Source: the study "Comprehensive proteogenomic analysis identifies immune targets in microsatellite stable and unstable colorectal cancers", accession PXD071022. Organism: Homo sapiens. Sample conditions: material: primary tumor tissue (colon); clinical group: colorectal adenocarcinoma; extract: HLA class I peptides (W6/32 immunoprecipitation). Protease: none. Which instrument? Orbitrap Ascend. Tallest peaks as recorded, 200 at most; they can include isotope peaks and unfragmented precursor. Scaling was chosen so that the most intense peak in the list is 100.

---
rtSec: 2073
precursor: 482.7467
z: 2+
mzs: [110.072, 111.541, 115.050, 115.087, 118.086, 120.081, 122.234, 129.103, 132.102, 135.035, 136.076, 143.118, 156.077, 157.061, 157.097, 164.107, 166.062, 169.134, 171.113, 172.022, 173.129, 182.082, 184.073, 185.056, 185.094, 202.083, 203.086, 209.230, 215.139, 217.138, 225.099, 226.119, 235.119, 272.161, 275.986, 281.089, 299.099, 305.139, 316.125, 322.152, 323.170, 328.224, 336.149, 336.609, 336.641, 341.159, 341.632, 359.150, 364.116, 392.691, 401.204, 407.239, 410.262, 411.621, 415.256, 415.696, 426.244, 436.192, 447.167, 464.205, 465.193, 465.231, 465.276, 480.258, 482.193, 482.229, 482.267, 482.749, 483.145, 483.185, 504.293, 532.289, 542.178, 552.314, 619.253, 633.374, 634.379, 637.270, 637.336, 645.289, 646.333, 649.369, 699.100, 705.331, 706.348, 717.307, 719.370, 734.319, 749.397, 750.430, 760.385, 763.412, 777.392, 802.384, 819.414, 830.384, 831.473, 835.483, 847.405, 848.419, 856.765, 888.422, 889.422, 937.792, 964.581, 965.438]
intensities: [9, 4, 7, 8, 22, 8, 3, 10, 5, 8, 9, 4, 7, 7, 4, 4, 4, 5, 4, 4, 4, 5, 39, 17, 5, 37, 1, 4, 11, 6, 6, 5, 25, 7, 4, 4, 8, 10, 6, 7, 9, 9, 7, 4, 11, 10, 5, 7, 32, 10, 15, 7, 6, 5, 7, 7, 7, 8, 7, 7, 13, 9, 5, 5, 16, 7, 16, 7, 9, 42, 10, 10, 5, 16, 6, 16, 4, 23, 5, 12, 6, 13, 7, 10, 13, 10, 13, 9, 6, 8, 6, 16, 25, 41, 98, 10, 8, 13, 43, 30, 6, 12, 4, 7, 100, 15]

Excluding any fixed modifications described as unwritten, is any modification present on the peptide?
No, there is none to report.

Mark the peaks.
118.09 [y1]; 328.22 [y3]; 415.26 [y4]; 552.31 [y5]; 649.37 [y6]; 763.41 [y7]; 202.08 [b2]; 316.13 [b3]; 637.27 [b6]; 734.32 [b7]; 847.41 [b8]; 184.07 [b2-H2O]; 185.06 [b2-NH3]; 299.10 [b3-NH3]; 619.25 [b6-H2O]; 359.15 [b7-NH3(2+)]; 830.38 [b8-NH3]; 415.70 [b8-NH3(2+)]; 819.41 [a8]; 482.75 [precursor(2+)]; 322.15 [int. PHS]; 436.19 [int. NPHS]; 532.29 [int. PHSPI]; 110.07 [imm. H]; 203.09 [b2 M+1]

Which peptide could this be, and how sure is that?
SNNPHSPIV
Conf.: 99%